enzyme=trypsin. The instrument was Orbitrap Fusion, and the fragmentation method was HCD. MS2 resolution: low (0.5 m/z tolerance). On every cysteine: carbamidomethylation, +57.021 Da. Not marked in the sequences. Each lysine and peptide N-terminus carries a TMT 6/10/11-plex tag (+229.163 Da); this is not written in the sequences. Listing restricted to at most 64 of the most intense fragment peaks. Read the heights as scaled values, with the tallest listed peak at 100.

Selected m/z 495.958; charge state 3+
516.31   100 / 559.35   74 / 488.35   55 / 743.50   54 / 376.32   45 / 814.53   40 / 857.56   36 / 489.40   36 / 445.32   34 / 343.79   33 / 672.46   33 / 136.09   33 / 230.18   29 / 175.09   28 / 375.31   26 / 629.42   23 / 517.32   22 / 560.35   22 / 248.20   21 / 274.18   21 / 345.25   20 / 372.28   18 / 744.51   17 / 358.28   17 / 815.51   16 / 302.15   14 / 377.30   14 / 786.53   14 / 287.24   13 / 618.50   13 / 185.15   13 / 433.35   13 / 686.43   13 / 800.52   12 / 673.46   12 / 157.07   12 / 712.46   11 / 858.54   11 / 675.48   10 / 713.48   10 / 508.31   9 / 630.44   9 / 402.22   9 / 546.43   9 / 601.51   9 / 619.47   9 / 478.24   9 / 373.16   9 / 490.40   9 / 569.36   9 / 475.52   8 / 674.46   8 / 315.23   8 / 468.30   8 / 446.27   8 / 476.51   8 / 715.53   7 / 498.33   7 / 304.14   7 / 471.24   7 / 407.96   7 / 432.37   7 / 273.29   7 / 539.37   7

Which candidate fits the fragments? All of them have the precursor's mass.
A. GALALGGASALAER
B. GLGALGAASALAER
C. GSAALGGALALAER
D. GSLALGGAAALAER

C; GSAALGGALALAER.

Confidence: 99%
Marked peaks:
b4	516.31
y5	559.35
y4	488.35
y7 or b7	743.50
b8	814.53
y9	857.56
b3	445.32
b6(2+)	343.79
y6	672.46
y1	175.09
y3	375.31
b5	629.42
b4 M+1	517.32
y5 M+1	560.35
y7(2+) or b7(2+)	372.28
b8 M+1	815.51
b1	287.24
b6	686.43
y8	800.52
y6 M+1	673.46
y9 M+1	858.54
b5 M+1	630.44
b5(2+)	315.23
b3 M+1	446.27
a7	715.53
b4-18	498.33
y2	304.14
y4-17	471.24
b8(2+)	407.96